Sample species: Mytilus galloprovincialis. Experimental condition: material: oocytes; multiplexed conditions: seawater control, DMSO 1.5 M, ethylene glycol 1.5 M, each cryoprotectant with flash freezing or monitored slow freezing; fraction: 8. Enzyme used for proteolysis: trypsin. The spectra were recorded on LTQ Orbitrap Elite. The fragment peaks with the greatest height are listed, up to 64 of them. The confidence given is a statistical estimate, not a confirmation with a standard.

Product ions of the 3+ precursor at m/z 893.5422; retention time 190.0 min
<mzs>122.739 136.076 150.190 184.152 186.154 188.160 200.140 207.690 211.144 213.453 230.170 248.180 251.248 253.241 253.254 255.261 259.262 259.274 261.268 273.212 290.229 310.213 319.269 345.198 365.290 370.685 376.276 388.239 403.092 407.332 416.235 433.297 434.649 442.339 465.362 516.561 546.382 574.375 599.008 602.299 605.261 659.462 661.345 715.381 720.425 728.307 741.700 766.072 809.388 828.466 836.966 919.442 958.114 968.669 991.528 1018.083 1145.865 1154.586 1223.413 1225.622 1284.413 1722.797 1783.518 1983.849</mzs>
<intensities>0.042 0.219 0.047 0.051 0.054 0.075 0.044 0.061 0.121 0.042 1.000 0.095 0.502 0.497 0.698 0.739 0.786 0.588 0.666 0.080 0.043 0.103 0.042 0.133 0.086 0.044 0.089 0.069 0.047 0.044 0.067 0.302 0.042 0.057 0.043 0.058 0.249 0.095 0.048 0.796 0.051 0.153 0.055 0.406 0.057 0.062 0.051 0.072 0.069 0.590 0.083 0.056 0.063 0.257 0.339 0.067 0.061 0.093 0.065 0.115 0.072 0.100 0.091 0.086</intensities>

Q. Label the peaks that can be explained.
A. 230.170 [whole tag], 602.299 [b4], 828.466 [b6], 715.381 [b5], 991.528 [b7], 433.297 [y2], 968.669 [y7], 546.382 [y3], 136.076 [Imm-Y], 659.462 [y4], 345.198 [b1], 1225.622 [b9], 310.213 [int PLV], 1154.586 [b8], 376.276 [y1], 388.239 [a2], 416.235 [b2], 720.425 [int YAQK(tmt)]

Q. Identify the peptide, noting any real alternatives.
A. (tmt)-DAADLLYYAQK(tmt)PLVIIGK(tmt) (prob. 0.99)

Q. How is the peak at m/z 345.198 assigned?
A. m/z 345.198, ion b1, the first residue (D), charge 1+.